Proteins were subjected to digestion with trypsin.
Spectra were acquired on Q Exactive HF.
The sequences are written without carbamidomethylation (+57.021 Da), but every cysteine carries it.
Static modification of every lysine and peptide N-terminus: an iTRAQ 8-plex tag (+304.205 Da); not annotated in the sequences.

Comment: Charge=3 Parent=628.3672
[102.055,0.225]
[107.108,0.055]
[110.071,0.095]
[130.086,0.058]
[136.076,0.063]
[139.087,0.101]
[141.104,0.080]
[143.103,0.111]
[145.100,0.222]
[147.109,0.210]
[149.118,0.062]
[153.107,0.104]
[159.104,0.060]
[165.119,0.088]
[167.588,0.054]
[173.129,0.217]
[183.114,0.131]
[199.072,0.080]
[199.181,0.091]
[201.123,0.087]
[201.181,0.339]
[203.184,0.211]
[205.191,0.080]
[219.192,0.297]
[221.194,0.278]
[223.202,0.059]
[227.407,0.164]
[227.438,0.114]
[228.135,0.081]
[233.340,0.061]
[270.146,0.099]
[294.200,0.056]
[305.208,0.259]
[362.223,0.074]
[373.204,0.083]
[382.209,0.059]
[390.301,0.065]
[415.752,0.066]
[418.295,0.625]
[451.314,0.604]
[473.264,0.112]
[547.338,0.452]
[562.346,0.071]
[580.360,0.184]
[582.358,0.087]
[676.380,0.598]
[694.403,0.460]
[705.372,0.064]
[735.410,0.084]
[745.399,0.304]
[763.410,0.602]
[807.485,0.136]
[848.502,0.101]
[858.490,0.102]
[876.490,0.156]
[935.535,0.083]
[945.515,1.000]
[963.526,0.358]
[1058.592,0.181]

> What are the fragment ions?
[(451.314, "y1"), (580.360, "y2"), (694.403, "y3"), (807.485, "y4"), (418.295, "b1"), (547.338, "b2"), (676.380, "b3"), (763.410, "b4"), (876.490, "b5"), (963.526, "b6"), (562.346, "y2-H2O"), (745.399, "b4-H2O"), (858.490, "b5-H2O"), (945.515, "b6-H2O"), (1058.592, "b7-H2O"), (390.301, "a1"), (848.502, "a5"), (935.535, "a6"), (173.129, "int SL-CO"), (183.114, "int SL-H2O"), (201.123, "int SL"), (228.135, "int IN"), (102.055, "imm. E")]

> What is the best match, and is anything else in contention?
LEESLSIINEK (confident)

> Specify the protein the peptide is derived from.
Protein phosphatase 1 regulatory subunit 21 (PPP1R21, A0A452F5P0), residues 219 to 229 (not unique: other genes encoding it, 1).